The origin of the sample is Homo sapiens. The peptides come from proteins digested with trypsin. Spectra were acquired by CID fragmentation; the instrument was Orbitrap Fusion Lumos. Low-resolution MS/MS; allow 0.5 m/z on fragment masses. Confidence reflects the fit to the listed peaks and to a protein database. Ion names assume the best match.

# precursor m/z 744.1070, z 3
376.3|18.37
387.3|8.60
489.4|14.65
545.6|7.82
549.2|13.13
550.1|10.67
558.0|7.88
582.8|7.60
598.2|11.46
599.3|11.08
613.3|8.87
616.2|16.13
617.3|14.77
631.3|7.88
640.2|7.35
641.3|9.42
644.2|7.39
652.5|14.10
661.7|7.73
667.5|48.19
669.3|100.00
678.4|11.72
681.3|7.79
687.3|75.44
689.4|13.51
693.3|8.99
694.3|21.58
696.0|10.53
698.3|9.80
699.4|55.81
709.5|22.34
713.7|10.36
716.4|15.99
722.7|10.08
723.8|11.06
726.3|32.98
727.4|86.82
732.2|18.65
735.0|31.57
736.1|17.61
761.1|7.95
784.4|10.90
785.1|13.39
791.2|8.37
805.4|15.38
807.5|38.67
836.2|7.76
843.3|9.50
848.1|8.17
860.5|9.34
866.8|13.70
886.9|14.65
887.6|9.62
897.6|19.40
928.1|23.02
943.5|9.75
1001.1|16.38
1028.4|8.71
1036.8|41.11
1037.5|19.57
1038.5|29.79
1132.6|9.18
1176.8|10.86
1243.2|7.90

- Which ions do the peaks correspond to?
  376.3 is y1 +K[TMT6plex]; 489.4 is y2 +L; 545.6 is y5 2+ +K[TMT6plex]DQ; 667.5 is y7 2+ +PF; 805.4 is y9 2+ +YL; 943.5 is y11 2+ +IY; 784.4 is b4; 897.6 is b5 +L; 807.5 is b9 2+; 928.1 is b11 2+ +QL

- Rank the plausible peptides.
  [TMT6plex]-DIYYLPFK[TMT6plex]DQLK[TMT6plex]
Reliability: 99%